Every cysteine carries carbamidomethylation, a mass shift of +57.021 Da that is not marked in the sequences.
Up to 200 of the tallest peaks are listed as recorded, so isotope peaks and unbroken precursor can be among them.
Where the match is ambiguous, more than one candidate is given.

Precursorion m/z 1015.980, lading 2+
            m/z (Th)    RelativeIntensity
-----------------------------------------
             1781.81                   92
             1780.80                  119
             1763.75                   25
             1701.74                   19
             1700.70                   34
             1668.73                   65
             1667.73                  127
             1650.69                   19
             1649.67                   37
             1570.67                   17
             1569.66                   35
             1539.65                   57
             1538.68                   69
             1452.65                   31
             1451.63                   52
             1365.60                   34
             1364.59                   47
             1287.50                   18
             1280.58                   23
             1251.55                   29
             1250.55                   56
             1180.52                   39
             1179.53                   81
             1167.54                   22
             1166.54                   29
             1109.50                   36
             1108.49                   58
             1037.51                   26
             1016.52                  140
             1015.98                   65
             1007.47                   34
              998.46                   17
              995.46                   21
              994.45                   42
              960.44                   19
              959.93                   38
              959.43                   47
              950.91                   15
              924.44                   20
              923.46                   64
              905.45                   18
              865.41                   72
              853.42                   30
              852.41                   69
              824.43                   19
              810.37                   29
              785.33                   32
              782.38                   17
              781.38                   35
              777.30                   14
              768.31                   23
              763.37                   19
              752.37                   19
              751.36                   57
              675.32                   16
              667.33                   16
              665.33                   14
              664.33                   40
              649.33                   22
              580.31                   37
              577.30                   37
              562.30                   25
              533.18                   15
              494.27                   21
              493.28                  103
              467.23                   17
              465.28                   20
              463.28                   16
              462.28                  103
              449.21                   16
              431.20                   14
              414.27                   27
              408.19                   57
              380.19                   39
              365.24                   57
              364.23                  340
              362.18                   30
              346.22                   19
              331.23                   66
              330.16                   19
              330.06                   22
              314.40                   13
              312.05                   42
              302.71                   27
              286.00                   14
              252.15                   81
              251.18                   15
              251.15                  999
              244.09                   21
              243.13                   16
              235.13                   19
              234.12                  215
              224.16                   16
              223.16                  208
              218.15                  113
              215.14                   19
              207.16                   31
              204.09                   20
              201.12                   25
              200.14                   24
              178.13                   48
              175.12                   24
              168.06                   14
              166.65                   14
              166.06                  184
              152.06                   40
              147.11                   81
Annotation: 147.11 -> y1, 200.14 -> y2-H2O, 201.12 -> y2-NH3, 215.14 -> int(IE-CO), 218.15 -> y2, 223.16 -> a2, 224.16 -> a2 13C, 243.13 -> int(IE), 244.09 -> int(NE), 251.15 -> b2, 252.15 -> b2 13C, 330.16 -> int(IES), 331.23 -> y3, 346.22 -> b3-H2O, 362.18 -> int(HIE-H2O), 364.23 -> b3, 365.24 -> b3 13C, 380.19 -> int(HIE), 431.20 -> int(DMLA), 462.28 -> y4, 463.28 -> y4 13C, 465.28 -> a4, 467.23 -> int(HIES), 493.28 -> b4, 562.30 -> b5-H2O, 577.30 -> y5, 580.31 -> b5, 649.33 -> b6-H2O, 664.33 -> y6, 665.33 -> y6 13C, 667.33 -> b6, 675.32 -> b13-H2O++, 751.36 -> y7, 752.37 -> y7 13C, 763.37 -> b7-H2O, 781.38 -> b7, 782.38 -> b7 13C, 785.33 -> b15++, 852.41 -> b8, 853.42 -> b8 13C, 865.41 -> y8, 905.45 -> b9-H2O, 923.46 -> b9, 950.91 -> y18-NH3++, 959.43 -> y18++, 959.93 -> y18++ 13C, 960.44 -> y18++ 13C2, 994.45 -> y9, 995.46 -> y9 13C, 1007.47 -> parent-NH3++, 1015.98 -> parent++, 1037.51 -> b10, 1108.49 -> y10, 1109.50 -> y10 13C, 1166.54 -> b11, 1167.54 -> b11 13C, 1179.53 -> y11, 1180.52 -> y11 13C, 1250.55 -> y12, 1251.55 -> y12 13C, 1280.58 -> b12, 1364.59 -> y13, 1365.60 -> y13 13C, 1451.63 -> y14, 1538.68 -> y15, 1569.66 -> b15, 1570.67 -> b15 13C, 1649.67 -> y16-H2O, 1650.69 -> y16-H2O 13C, 1667.73 -> y16, 1668.73 -> y16 13C, 1700.70 -> b16, 1763.75 -> y17-NH3, 1780.80 -> y17, 1781.81 -> y17 13C
Top hit: LHIESSNAANENSSDMLAK (very strong)
Mods: none
Formula: C82H135N25O33S
Explained intensity: 78%
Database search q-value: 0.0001
From protein: Histone deacetylase 1 (hda-1, O17695)
Organism: Caenorhabditis elegans

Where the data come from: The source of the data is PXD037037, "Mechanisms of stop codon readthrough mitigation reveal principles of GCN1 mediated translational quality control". Species listed for the study: Caenorhabditis elegans and Homo sapiens. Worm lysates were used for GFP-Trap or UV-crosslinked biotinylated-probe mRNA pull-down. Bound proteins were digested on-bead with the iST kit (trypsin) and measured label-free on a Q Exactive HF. Proteins were digested with trypsin. Spectra from Q Exactive HF, fragmentation method HCD.